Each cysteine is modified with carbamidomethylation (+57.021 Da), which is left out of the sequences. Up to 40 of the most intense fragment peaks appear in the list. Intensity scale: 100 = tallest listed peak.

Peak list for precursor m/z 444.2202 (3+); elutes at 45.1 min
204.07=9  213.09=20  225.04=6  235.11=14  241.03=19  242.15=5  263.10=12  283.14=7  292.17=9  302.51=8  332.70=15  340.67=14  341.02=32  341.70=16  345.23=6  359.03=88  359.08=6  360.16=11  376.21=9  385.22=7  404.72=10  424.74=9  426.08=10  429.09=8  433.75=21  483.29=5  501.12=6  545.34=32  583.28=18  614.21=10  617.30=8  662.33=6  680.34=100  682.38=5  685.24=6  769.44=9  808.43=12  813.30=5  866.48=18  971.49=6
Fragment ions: y5 583.28; y6 +P 680.34; y6++ 340.67; y7 +K 808.43; y7++ 404.72; y8 +Y 971.49; y10++ +DF 617.30; b2 +PD 213.09; b3 +F 360.16; y5-H2O++ 283.14; y6-H2O 662.33
Best match: PDFYKPGTSYR
Confidence: secure
Modifications: none | Molecular formula: C62H87N15O18 | Mass error: +2.6 ppm | Bond coverage: 6 of 10 | Source protein: Spondin-1 (SPON1, Q9HCB6) | Protein's organism: Homo sapiens | Neutral mass: 1329.639 Da | Cleavage: one end was not made by the enzyme

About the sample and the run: Source species: Homo sapiens. Secreted proteins from human embryonic stem cell-derived caudal (dopaminergic) and rostral ventral midbrain progenitor cultures were compared by shotgun proteomics to find supernatant biomarkers for quality control of cell therapy products for Parkinson's disease. The two variants differ only by FGF8b addition at day 9 for the caudal condition; global supernatant and extracellular-vesicle enriched fractions were analysed. Sample conditions: method: label-free LC-MS/MS, Q Exactive HF-X. Digestion enzyme: trypsin. Frag. method: HCD.